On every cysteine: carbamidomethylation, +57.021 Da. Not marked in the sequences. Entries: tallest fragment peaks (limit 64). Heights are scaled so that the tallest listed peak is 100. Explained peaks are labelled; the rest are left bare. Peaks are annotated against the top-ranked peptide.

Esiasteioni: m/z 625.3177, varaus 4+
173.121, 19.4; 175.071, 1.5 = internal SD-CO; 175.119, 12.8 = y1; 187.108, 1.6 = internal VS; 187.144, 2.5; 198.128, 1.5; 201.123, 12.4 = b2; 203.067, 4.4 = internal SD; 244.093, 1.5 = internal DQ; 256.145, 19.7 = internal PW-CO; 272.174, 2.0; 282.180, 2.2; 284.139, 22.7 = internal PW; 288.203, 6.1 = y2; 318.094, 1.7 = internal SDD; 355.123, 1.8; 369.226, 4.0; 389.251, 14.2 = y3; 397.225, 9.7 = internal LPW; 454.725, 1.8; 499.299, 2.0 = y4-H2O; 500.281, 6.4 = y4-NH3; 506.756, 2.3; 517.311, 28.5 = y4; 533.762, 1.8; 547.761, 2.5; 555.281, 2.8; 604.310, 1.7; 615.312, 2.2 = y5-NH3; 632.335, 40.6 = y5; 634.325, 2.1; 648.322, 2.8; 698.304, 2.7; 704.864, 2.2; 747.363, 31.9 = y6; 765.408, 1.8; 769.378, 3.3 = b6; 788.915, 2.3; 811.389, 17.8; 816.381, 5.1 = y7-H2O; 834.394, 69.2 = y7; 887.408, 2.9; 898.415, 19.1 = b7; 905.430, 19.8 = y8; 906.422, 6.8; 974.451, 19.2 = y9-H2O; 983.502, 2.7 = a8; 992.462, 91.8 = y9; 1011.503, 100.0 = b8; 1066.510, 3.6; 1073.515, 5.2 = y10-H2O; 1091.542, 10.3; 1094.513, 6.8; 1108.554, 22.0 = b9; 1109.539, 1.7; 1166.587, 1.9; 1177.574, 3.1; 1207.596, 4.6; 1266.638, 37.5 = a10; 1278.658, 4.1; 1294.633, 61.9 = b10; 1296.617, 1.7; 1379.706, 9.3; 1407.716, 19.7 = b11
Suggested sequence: TVFFHHELPWIVSASDDQTIR
Probability: 99%
Modifications: none; Backbone bonds with an ion: 16 of 20; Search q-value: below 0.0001; From protein: Coatomer subunit alpha (SMACR_03535, A0A8S8ZZB5); Taxon: Sordaria macrospora

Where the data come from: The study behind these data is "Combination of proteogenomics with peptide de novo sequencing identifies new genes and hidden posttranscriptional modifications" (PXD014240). The sample was taken from Sordaria macrospora. Experimental condition: strain: R19027 (wild type); genotype: wild type; genome: PRJNA391581; material: mycelium; time: 7 days; medium: BMM liquid medium; method: trypsin digestion, pH 8. Proteolysis: trypsin.